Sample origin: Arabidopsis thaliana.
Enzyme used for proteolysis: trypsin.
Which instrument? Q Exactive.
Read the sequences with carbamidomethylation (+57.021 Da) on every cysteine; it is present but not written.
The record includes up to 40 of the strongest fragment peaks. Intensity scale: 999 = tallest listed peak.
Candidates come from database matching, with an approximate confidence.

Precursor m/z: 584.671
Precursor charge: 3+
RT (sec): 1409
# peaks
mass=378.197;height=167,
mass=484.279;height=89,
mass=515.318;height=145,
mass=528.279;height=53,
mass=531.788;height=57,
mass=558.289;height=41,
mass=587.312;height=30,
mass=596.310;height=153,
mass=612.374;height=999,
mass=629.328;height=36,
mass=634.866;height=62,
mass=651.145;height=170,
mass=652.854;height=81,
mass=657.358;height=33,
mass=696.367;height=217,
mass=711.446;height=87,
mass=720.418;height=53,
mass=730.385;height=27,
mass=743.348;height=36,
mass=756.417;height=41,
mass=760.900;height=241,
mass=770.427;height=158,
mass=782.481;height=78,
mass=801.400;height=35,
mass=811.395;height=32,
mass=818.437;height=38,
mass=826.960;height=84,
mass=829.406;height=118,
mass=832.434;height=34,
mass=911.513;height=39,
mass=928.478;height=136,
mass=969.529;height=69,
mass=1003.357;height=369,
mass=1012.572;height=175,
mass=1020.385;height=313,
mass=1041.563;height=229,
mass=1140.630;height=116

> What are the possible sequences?
VLGDVKQTEAVPPIASK
Chance of being right: 99%
Could also be: none found

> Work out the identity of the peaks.
484.279  b5
515.318  y5
612.374  b6
634.866  y12++
711.446  y7
770.427  y15++
782.481  y8
826.960  y16++
911.513  y9
1012.572  y10
1041.563  b10
1140.630  b11

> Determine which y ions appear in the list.
y5, y7, y8, y9, y10, y12, y15 and y16.

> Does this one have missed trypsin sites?
It contains 1, located after K6.

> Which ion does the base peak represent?
At m/z 612.374 the ion is b6, which denotes the first 6 residues (VLGDVK), charge 1+.

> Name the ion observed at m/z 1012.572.
m/z 1012.572 corresponds to y10, i.e. the last 10 residues (TEAVPPIASK), charge 1+.